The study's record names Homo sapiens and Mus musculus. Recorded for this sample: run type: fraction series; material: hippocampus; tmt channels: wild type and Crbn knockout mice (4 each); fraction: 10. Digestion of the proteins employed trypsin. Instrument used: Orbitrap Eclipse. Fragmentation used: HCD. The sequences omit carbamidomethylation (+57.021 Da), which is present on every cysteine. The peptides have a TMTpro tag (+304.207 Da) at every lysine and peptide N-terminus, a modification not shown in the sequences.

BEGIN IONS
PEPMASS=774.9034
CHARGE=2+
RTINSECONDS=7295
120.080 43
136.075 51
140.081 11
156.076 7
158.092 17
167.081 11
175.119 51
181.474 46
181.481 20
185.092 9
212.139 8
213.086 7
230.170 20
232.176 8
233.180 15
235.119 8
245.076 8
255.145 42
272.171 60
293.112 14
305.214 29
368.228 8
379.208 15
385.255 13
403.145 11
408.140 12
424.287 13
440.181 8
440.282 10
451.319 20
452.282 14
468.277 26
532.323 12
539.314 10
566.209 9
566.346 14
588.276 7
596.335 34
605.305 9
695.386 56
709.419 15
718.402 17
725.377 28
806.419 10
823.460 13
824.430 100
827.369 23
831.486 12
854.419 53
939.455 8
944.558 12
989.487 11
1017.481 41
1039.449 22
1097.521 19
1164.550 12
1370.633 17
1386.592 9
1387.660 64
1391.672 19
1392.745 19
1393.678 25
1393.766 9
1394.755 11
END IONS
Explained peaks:
120.080 → F immonium
136.075 → Y immonium
158.092 → y1-NH3
175.119 → y1
245.076 → int(DE)
255.145 → y2-NH3
272.171 → y2
293.112 → int(EY)
305.214 → cleaved tag
368.228 → y3-NH3
385.255 → y3
403.145 → int(SADE)
408.140 → int(DEY)
424.287 → a1
440.181 → int(EYF)
452.282 → b1
532.323 → y4
539.314 → b2
695.386 → y5
725.377 → b4
806.419 → y6-H2O
824.430 → y6
854.419 → b5
939.455 → y7
989.487 → a6
1017.481 → b6
1097.521 → y9
1164.550 → b7
Plausible peptides:
#1 FSADEYFIPR, probability 99%
PTMs: only the fixed ones; Chemical formula: C67[13C]7H106N14[15N]2O20; Monoisotopic mass: 1547.7945 Da; Precursor error: -1.4 ppm; Matched intensity: 56%; Organism: Mus musculus; Measured neutral mass: 1547.792 Da; Order taken from the database: none